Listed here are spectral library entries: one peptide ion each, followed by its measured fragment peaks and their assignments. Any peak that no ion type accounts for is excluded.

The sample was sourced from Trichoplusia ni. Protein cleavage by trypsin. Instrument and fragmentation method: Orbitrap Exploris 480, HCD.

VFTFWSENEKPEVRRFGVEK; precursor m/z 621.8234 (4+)
120.081 → 999 "imm(F)"
129.102 → 64 "y1-H2O"
159.091 → 466 "imm(W)"
219.149 → 601 "a2"
221.128 → 620 "FT-CO internal"
231.112 → 80 "FT-H2O internal"
247.144 → 223 "b2"
249.123 → 158 "FT internal"
306.160 → 77 "FW-CO internal"
334.155 → 60 "FW internal"
495.795 → 137 "y8^2"
601.983 → 70 "y15^3"
602.316 → 86 "y15^3 13C"
608.843 → 135 "y10^2"
664.010 → 188 "y16^3"
672.891 → 143 "y11^2"
713.031 → 83 "y17^3"
737.413 → 63 "y12^2"
746.715 → 52 "y18^3"
747.048 → 98 "y18^3 13C"
794.434 → 216 "y13^2"
850.448 → 60 "y14-NH3^2"
858.954 → 224 "y14^2"
893.464 → 50 "y15-H2O^2"
893.959 → 118 "y15-NH3^2"
902.470 → 997 "y15^2"
986.507 → 50 "y16-H2O^2"
987.000 → 123 "y16-NH3^2"
995.510 → 771 "y16^2"
1069.045 → 118 "y17^2"
Assignment confidence: secure, 99%

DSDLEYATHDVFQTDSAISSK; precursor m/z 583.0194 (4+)
120.081 → 999 "imm(F)"
129.102 → 620 "y1-H2O"
130.086 → 172 "y1-NH3"
147.113 → 188 "y1"
175.071 → 538 "a2"
185.056 → 158 "b2-H2O"
201.124 → 371 "IS internal"
203.066 → 331 "b2"
229.119 → 129 "DL internal"
300.083 → 302 "b3-H2O"
318.093 → 217 "b3"
321.178 → 504 "y3"
358.159 → 130 "DLE internal"
434.263 → 299 "y4"
505.296 → 267 "y5"
592.331 → 453 "y6"
707.356 → 287 "y7"
808.404 → 254 "y8"
1147.453 → 163 "b10"
Assignment confidence: secure, 99%